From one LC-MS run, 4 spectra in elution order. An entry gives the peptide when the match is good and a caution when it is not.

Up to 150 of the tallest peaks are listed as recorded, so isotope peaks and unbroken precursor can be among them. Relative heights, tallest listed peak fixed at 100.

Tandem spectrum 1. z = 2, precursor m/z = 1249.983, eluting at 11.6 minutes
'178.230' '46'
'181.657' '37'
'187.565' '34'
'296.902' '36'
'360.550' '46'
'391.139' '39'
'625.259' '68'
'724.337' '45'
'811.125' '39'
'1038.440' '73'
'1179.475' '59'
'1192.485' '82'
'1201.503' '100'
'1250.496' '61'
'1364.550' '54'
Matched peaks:
625.259 → b6
724.337 → b7
1038.440 → y10
1192.485 → b11
Best candidate: SPTSDHVNGHC[+57.0215]TS[+79.9663]PTSQSC[+57.0215]SSGK at M+1 - doubtful; else SPTSDHVN[+0.9840]GHC[+57.0215]T[+79.9663]SPTSQSC[+57.0215]SSGK - doubtful

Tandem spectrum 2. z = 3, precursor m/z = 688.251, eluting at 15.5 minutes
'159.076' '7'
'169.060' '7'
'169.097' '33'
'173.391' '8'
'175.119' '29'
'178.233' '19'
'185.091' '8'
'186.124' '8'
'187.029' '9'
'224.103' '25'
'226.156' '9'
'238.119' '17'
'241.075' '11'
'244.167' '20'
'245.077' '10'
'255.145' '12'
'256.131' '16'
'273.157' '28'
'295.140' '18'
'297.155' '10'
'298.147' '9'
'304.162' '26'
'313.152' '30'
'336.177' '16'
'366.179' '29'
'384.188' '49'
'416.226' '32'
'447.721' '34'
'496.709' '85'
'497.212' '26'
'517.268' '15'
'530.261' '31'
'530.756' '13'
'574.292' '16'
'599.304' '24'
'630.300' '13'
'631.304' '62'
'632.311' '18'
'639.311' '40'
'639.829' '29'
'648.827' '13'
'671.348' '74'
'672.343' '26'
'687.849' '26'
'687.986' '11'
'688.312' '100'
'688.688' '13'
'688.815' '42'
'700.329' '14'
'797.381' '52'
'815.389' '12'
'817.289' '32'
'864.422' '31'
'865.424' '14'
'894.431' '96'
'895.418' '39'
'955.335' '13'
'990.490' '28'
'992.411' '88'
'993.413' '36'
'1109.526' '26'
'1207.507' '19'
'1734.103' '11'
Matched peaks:
175.119 → y1
313.152 → int GTPG
336.177 → y7++
416.226 → y4
447.721 → y10-H3PO4++
496.709 → y10++
497.212 → y10++ isotope
517.268 → y5
574.292 → y6
671.348 → y7
797.381 → y9-H3PO4
817.289 → b7
894.431 → y10-H3PO4
992.411 → y10
993.413 → y10 isotope
Best candidate: S[+79.9663]GERSGYSS[+79.9663]PGS[+79.9663]PGTPGSR - doubtful; else SGERSGY[+79.9663]SS[+79.9663]PGS[+79.9663]PGTPGSR - doubtful; else SGERS[+79.9663]GYSS[+79.9663]PGS[+79.9663]PGTPGSR - doubtful
Positional isomers that this scan does not fully resolve.

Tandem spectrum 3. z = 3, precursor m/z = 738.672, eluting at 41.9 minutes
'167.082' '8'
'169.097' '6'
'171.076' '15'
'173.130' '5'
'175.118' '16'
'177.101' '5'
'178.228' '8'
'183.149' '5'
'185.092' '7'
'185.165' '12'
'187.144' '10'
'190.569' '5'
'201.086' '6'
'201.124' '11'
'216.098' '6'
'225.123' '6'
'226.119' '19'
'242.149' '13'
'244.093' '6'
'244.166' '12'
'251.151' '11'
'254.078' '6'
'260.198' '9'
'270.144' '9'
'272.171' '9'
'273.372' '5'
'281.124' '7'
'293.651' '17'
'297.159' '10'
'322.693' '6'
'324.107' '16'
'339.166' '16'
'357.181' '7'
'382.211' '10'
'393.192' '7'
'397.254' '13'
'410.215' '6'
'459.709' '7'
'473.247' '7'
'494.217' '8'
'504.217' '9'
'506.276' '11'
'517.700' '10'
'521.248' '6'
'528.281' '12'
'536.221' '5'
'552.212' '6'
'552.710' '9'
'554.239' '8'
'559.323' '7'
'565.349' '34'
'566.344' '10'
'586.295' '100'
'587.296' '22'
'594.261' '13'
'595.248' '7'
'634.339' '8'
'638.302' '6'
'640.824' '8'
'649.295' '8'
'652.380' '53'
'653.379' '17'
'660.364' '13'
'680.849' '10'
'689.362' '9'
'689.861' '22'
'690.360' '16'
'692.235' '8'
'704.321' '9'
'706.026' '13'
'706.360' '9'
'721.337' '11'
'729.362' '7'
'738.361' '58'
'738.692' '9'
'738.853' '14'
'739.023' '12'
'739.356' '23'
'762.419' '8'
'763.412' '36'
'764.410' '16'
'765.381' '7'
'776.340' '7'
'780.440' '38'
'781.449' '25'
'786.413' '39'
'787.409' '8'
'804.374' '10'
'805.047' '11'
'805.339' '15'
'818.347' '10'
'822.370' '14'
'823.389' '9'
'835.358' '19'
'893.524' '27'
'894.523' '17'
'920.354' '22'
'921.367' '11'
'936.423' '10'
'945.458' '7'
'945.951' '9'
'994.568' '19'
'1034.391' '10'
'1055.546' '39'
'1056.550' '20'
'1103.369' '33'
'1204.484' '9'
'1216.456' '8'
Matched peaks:
260.198 → y2
324.107 → b2
382.211 → y7-NH3++
393.192 → int SPAH
397.254 → y3
410.215 → b4-H3PO4
565.349 → y5
652.380 → y6
653.379 → y6 isotope
692.235 → b6-H3PO4
762.419 → y7-H2O
763.412 → y7-NH3
764.410 → y7-NH3 isotope
780.440 → y7
781.449 → y7 isotope
893.524 → y8
894.523 → y8 isotope
936.423 → y17-NH3++
994.568 → y9
Best candidate: S[+79.9663]RPSS[+79.9663]DLNNSTLQSPAHLK at M+2 - tentative; else S[+79.9663]RPSSDLNNS[+79.9663]TLQSPAHLK at M+2 - doubtful; else S[+79.9663]RPS[+79.9663]SDLNNSTLQSPAHLK at M+2 - doubtful; else SRPS[+79.9663]S[+79.9663]DLNNSTLQSPAHLK at M+2 - doubtful
Positional isomers that this scan does not fully resolve.

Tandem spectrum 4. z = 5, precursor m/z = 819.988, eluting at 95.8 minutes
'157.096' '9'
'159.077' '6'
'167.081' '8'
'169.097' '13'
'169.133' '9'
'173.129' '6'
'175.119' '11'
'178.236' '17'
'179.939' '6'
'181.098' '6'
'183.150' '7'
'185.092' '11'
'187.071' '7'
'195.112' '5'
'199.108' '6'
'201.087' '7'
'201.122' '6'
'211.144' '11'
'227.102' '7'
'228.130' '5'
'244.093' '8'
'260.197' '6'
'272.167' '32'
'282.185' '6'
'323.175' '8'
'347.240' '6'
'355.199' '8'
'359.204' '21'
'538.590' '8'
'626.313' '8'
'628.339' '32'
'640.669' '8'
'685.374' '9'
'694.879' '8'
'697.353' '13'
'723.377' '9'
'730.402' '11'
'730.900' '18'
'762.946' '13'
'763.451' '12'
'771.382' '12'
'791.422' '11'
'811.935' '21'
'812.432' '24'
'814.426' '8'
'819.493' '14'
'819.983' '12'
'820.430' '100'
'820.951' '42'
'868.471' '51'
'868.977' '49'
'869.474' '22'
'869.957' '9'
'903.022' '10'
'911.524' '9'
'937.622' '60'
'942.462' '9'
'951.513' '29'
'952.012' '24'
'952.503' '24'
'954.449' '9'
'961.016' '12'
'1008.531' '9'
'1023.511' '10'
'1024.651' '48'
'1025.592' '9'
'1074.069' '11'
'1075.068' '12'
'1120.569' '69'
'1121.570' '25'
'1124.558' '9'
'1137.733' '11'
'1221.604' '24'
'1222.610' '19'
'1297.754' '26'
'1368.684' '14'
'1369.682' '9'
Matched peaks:
175.119 → y1
272.167 → y2
355.199 → int PSIG
359.204 → y3
628.339 → y6
640.669 → b16+++
694.879 → b11++
697.353 → y7-H3PO4
730.402 → b12++
730.900 → b12++ isotope
762.946 → b13-H3PO4++
763.451 → b13-H3PO4++ isotope
791.422 → b6
811.935 → b13++
812.432 → b13++ isotope
819.983 → prec^5
868.471 → b14++
868.977 → b14++ isotope
869.474 → b14++ 2nd isotope
911.524 → b16-H3PO4++
951.513 → b16-H2O++
952.012 → b16-H2O++ isotope
1008.531 → b17-NH3++
1074.069 → b19++
Best candidate: RLS[+79.9663]LQLPILHHAYLPSIGGVDASC[+57.0215]VS[+79.9663]PC[+57.0215]VS[+79.9663]PTASPR - tentative; else RLS[+79.9663]LQLPILHHAYLPSIGGVDAS[+79.9663]C[+57.0215]VSPC[+57.0215]VS[+79.9663]PTASPR - doubtful; else RLS[+79.9663]LQLPILHHAYLPSIGGVDAS[+79.9663]C[+57.0215]VS[+79.9663]PC[+57.0215]VSPTASPR - doubtful
Positional isomers that this scan does not fully resolve.

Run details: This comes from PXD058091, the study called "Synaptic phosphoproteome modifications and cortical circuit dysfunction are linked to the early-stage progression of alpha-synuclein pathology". Sample: Mus musculus. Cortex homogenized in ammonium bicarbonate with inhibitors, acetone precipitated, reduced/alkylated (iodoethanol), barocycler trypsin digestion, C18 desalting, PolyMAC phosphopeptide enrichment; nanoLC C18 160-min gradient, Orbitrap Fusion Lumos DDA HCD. Sample details: strain: C57; material: sensorimotor cortex homogenate; treatment: alpha-synuclein preformed fibrils; time: 3 months post-injection; extract: phosphopeptide enrichment (PolyMAC). Digested with trypsin. Setup: Orbitrap Fusion Lumos, HCD.